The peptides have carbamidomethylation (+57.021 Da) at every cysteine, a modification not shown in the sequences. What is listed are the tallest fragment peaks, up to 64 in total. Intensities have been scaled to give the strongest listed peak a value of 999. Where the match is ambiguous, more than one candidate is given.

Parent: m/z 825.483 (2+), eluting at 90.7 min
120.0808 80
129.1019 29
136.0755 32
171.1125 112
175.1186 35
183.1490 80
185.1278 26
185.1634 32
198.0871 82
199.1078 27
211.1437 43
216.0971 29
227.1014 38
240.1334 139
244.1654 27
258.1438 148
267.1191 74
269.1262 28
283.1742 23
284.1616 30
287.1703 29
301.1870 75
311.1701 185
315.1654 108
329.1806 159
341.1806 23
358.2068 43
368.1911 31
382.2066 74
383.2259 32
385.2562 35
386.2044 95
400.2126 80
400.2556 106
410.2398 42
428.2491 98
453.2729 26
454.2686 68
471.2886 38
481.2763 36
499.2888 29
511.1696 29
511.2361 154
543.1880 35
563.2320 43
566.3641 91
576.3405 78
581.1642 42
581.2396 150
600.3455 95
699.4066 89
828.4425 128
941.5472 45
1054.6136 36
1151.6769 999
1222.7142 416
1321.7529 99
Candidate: LGSAVAPLLQ(deam)VGGTPLR
Probability correct: 0.99
Close rivals: none close
PTMs: deamidation on Q10
Monoisotopic mass: 1648.9512 Da
Cleavages seen: 11 of 16
Neutral mass: 1648.951 Da
Order not shown by the fragments: L1-G2, L9-Q10, G12-T14, P15-L16
Fragment matches: 175.1186 = y1 +R | 385.2562 = y3 +PL | 600.3455 = y6 +GGT | 699.4066 = y7 +V | 941.5472 = y9 +LQ(deam) | 1054.6136 = y10 +L | 1151.6769 = y11 +P | 576.3405 = y11^2 | 1222.7142 = y12 +A | 171.1125 = b2 +LG | 258.1438 = b3 +S | 329.1806 = b4 +A | 428.2491 = b5 +V | 499.2888 = b6 +A | 240.1334 = b3-H2O | 311.1701 = b4-H2O | 410.2398 = b5-H2O | 481.2763 = b6-H2O | 301.1870 = a4 | 400.2556 = a5 | 471.2886 = a6 | 183.1490 = PL-CO internal | 198.0871 = GSA-H2O internal | 199.1078 = TP internal | 211.1437 = PL internal | 216.0971 = GSA internal | 315.1654 = GSAV internal | 453.2729 = PLLQ(deam) internal

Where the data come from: The sample: organism: Mycobacterium smegmatis; material: cell lysate immunoprecipitate; treatment: anti-FLAG pull-down; time: 12 h growth. Cleavage enzyme: trypsin. Peptides were fragmented with HCD and the spectra were recorded on orbitrap.